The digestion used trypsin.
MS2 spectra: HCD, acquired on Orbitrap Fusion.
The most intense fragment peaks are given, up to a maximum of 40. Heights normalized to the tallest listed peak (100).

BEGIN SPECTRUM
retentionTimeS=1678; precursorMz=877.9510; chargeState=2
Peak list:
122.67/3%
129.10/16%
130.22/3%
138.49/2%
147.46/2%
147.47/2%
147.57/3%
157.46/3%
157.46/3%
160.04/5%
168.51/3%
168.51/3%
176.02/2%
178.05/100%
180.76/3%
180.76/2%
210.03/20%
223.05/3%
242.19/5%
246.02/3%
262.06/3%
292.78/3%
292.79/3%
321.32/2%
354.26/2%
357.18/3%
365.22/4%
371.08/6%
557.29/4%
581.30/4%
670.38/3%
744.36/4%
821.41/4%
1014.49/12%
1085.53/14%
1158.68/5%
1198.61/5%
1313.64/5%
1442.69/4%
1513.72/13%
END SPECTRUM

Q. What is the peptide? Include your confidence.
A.
#1 LKAEDIAGNVYSEFAK, confident, 99%

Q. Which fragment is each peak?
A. {"129.10": "y1-18", "242.19": "b2", "357.18": "DIAG internal", "365.22": "y3", "557.29": "b5", "581.30": "y5", "670.38": "b6", "744.36": "y6", "821.41": "y15^2+", "1014.49": "y9", "1085.53": "y10", "1198.61": "y11", "1313.64": "y12", "1442.69": "y13", "1513.72": "y14"}